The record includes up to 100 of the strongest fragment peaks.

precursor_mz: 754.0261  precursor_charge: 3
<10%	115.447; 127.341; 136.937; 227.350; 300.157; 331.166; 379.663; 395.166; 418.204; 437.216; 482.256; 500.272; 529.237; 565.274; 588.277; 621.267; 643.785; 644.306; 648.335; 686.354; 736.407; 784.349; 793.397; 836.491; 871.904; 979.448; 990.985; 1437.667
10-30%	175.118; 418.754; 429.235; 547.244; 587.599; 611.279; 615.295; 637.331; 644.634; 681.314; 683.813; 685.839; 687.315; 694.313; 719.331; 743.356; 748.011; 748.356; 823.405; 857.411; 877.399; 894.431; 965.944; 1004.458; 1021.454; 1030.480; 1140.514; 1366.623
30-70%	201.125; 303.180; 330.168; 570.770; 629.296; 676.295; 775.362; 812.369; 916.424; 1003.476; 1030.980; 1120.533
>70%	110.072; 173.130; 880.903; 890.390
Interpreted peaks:
mz,ion
175.12,y1
303.18,y3
418.20,y4
547.24,y5
676.30,y6
775.36,y7
890.39,y8
1003.48,y9
1140.51,y10
570.77,y10(2+)
1366.62,y12
683.81,y12(2+)
1437.67,y13
719.33,y13(2+)
812.37,y15(2+)
880.90,y16(2+)
916.42,y17(2+)
965.94,y18(2+)
644.31,y18(3+)
1030.48,y19(2+)
687.32,y19(3+)
201.13,b2
330.17,b3
429.24,b4
500.27,b5
637.33,b6
823.41,b8
894.43,b9
1120.53,b11
629.30,b12(2+)
685.84,b13(2+)
743.36,b14(2+)
857.41,b16(2+)
979.45,b18(2+)
529.24,y5-H2O
379.66,y7-NH3(2+)
871.90,y16-H2O(2+)
1021.45,y19-H2O(2+)
482.26,b5-H2O
173.13,a2
748.01,precursor-H2O(3+)
748.36,precursor-NH3(3+)
300.16,int. EVA
395.17,int. AHGE
437.22,int. EVAH
110.07,H immonium
1030.98,y19(2+)+i
Proposed peptide: TVEVAHGEAPEHLDVEEDGAR
Reliability: 99%
Modifications: none
Elemental formula: C94H146N28O37
Mass error: +7.1 ppm
Share of listed intensity explained: 83%
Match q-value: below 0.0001
Observed mass: 2259.056 Da

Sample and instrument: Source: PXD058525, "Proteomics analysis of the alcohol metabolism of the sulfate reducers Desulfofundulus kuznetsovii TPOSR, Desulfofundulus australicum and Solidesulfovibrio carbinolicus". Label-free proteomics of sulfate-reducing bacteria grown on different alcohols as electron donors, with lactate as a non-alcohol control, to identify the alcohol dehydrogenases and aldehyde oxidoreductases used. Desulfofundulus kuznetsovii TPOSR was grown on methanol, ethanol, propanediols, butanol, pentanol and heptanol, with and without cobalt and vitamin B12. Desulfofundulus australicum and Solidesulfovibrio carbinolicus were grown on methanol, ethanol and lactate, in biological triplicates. The protease here was trypsin. Instrument and fragmentation method: Orbitrap Exploris 480, HCD.